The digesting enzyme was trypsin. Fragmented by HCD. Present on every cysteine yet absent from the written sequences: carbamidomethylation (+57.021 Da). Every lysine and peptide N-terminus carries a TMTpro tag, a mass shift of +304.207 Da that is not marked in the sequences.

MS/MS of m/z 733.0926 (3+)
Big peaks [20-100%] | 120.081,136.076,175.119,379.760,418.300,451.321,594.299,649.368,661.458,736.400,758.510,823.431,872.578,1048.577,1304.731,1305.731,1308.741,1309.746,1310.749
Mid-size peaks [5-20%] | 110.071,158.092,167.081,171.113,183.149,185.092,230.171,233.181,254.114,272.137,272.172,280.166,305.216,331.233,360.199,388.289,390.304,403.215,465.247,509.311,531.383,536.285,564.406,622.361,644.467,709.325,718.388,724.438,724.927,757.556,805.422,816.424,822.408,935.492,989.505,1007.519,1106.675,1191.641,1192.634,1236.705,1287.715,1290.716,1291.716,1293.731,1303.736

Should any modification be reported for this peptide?
No, there is none to report.

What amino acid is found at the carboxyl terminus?
Lysine, i.e. K.

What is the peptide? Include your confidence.
CALSSPSLAFTPPIK (secure)

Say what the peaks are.
758.510 [y4], 451.321 [y1], 661.458 [y3], 379.760 [y4(2+)], 120.081 [immonium F], 823.431 [b5], 649.368 [b3], 736.400 [b4], 805.422 [b5-H2O], 331.233 [y3(2+)], 536.285 [b2], 305.216 [cleaved tag], 564.406 [y2], 1007.519 [b7], 989.505 [b7-H2O], 718.388 [b4-H2O], 465.247 [b1], 1192.634 [b9+i], 1191.641 [b9]

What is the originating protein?
Nucleoporin NUP35 (NUP35, Q8NFH5), residues 255 to 269.

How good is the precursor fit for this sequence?
theoretical_mz=733.0897; error=+3.9 ppm.